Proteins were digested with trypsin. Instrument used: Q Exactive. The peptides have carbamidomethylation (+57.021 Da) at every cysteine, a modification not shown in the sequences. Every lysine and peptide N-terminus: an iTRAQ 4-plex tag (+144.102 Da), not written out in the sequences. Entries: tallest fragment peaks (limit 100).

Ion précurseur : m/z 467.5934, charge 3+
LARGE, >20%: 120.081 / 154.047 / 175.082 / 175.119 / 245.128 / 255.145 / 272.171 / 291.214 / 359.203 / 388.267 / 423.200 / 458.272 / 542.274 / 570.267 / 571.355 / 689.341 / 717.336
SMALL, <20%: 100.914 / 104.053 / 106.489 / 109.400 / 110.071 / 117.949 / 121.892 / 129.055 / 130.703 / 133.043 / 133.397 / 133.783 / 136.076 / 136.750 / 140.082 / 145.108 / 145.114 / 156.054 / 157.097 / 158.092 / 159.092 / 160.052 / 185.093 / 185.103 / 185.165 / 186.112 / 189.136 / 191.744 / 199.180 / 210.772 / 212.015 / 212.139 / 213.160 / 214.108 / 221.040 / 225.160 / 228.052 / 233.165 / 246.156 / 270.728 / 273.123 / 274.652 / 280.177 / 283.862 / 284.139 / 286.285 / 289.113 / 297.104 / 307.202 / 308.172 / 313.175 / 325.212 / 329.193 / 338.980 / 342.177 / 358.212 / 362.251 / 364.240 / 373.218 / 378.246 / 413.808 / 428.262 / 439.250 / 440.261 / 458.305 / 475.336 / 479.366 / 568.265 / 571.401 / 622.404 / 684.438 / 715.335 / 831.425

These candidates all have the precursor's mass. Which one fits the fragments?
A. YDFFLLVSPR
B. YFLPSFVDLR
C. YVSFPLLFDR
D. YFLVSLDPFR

A = YDFFLLVSPR. The counts of b and y ions that match are 10 for A, 2 for B, 2 for C and 2 for D.

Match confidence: 99%
Ions assigned:
120.081 imm(F)
136.076 imm(Y)
145.108 tag ion
157.097 int. SP-CO
158.092 y1-NH3
175.119 y1
185.093 int. SP
185.165 int. LV-CO
213.160 int. LV
255.145 y2-NH3
272.171 y2
280.177 a1
308.172 b1
342.177 y3-NH3
359.203 y3
423.200 b2
440.261 y4-H2O
458.272 y4
542.274 a3
570.267 b3
571.355 y5
684.438 y6
689.341 a4
717.336 b4